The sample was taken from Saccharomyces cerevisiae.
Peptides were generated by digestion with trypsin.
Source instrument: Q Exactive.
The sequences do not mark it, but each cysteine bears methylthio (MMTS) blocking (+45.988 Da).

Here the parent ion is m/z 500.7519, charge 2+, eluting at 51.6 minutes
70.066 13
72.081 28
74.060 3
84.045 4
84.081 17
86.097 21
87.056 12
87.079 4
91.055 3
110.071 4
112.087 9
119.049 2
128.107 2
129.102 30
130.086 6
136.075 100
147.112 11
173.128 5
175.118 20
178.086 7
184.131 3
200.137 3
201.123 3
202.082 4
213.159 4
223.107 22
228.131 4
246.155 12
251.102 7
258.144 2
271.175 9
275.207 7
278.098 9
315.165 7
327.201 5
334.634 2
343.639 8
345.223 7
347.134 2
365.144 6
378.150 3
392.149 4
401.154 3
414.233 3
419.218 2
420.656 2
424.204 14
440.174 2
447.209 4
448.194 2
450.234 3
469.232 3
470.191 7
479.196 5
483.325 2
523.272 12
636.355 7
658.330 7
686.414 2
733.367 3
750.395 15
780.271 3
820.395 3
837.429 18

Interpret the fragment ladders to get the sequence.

Precursor at m/z 500.7519 and 2+, hence neutral mass 999.489 Da.

From the C-terminus, the y series, with water plus one proton (19.018) as its origin:
y1 147.112: +128.094 = K
y2 275.207: +128.095 = K
y3 424.204: +148.997 = C(+45.99)
y4 523.272: +99.068 = V
y5 636.355: +113.083 = L/I
y6 750.395: +114.040 = N
y7 837.429: +87.034 = S
Intact peptide (MH+) less the final y ion: 163.07 = Y

Start at 1.007 (a proton) and follow the b series from the N-terminus:
b2 251.102: +250.095 = tentatively S + Y, order unknown
b3 365.144: +114.042 = N

Calculated mass 999.488 Da; matched peptide YSNLVCKK. Caveat: nothing in these steps tells L from I.

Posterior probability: 0.99
Matched peaks: V immonium (72.081); K-NH3 immonium (84.081); L/I immonium (86.097); N immonium (87.056); y1-H2O (129.102); y1-NH3 (130.086); Y immonium (136.075); y1 (147.112); int(NL-CO) (200.137); int(SN) (202.082); int(LV) (213.159); a2 (223.107); int(NL) (228.131); b2 (251.102); y2 (275.207); int(CK) (278.098); int(SNL) (315.165); int(NLV) (327.201); b3-H2O (347.134); b3 (365.144); int(SNLV) (414.233); y7 2+ (419.218); y3 (424.204); y4 (523.272); y5 (636.355); y6-NH3 (733.367); y6 (750.395); y7-NH3 (820.395); y7 (837.429)